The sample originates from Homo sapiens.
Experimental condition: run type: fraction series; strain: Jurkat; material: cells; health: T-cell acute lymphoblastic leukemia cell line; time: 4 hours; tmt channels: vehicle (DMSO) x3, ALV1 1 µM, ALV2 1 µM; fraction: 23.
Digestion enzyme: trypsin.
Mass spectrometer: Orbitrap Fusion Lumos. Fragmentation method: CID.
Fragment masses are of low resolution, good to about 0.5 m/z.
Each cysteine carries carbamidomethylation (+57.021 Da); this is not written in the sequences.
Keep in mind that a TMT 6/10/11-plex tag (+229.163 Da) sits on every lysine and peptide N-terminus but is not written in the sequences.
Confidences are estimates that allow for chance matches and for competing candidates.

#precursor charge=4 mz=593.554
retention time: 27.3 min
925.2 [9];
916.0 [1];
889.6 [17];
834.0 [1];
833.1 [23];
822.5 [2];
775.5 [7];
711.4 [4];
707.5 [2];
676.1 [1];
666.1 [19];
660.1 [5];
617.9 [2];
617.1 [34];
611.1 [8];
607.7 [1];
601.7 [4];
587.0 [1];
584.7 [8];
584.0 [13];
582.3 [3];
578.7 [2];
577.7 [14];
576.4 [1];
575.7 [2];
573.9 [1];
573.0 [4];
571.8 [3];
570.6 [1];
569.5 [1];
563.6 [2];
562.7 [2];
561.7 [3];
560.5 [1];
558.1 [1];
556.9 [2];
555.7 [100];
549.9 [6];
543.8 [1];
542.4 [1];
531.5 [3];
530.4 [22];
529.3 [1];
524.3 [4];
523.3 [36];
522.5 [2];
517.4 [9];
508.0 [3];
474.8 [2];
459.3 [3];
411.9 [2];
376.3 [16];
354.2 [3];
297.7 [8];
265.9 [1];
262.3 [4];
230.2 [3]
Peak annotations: y2²⁺ (262.3), y3²⁺ (297.7), y4²⁺ (354.2), y1 (376.3), b11³⁺ (517.4), y2 (523.3), y2 M+1 (524.3), b12³⁺ (555.7), b14³⁺ (617.1), b10²⁺ (711.4), b11²⁺ (775.5), b12²⁺ (833.1), b13²⁺ (889.6), b14²⁺ (925.2)
Ranking: {"ELQSQHTHCAQDLAM[Oxidation]K": "high"}
Modified residues: oxidation on M15
Chemical formula: C93[13C]8H165N27[15N]2O32S2
Theoretical neutral mass: 2370.1826 Da
Backbone bonds with an ion: 6 of 15
Protein: Sperm-associated antigen 5 (SPAG5, Q96R06)
Residues: 738-753
Order not fixed by the main ion series: E1-A10